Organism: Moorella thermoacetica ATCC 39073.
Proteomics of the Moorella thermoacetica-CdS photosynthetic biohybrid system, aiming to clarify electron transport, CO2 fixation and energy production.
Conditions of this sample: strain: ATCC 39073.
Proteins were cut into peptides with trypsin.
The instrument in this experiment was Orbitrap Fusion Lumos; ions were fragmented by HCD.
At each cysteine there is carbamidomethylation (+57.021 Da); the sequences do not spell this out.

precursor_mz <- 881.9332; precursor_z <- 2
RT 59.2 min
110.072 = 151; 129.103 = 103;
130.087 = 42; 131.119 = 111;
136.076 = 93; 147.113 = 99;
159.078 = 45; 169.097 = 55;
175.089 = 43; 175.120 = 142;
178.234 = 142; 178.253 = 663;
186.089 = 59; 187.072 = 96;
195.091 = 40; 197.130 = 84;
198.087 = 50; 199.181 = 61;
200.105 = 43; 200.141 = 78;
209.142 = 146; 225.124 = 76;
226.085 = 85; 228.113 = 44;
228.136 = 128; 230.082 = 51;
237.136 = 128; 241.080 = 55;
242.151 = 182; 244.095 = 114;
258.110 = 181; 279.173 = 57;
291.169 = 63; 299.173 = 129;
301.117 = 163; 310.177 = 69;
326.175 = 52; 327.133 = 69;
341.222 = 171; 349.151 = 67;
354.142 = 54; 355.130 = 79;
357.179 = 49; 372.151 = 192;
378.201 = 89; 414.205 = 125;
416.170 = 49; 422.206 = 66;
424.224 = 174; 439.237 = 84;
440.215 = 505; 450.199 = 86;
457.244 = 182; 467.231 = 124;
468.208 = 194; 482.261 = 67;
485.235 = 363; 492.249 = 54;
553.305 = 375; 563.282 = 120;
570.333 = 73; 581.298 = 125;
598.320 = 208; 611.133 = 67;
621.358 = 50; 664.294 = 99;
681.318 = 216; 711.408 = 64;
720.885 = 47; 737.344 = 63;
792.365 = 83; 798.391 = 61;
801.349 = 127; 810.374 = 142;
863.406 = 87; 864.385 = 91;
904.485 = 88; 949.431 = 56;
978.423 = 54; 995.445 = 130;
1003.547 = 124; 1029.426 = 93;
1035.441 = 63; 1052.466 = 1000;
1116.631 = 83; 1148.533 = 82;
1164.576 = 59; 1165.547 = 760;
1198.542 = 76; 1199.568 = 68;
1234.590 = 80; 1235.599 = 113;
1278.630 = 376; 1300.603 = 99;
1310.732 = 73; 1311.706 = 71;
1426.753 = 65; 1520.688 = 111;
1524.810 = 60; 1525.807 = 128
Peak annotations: 129.10 y(1)-H2O, 130.09 y(1)-NH3, 136.08 Imm-Y, 147.11 y(1), 159.08 internal GE-CO, 186.09 internal NA, 187.07 internal GE, 200.14 internal NL-CO, 226.09 internal EN-H2O, 228.14 internal NL, 244.10 internal EN, 258.11 b(3), 301.12 internal GEN, 310.18 y(2), 341.22 internal NLL, 354.14 b(4)-H2O, 355.13 b(4)-NH3, 357.18 internal ENL, 372.15 b(4), 424.22 y(3), 457.24 a(5), 467.23 b(5)-H2O, 468.21 b(5)-NH3, 485.24 b(5), 581.30 b(6)-NH3, 598.32 b(6), 664.29 y(5)-NH3, 681.32 y(5), 711.41 b(7), 792.37 y(6)-H2O, 810.37 y(6), 864.39 y(7)-NH3, 978.42 y(8)-NH3, 995.45 y(8), 1035.44 y(9)-NH3, 1052.47 y(9), 1148.53 y(10)-NH3, 1165.55 y(10), 1278.63 y(11)
Top hit: AGENLLLGNAEQENYK
Probability correct: 99%
Mods: none
Monoisotopic mass: 1761.8533 Da
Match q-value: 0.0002
Protein match: Corrinoid/iron-sulfur protein small subunit (acsD, Q07341)
Location: 155-170
Organism: Moorella thermoacetica
Neutral mass: 1761.852 Da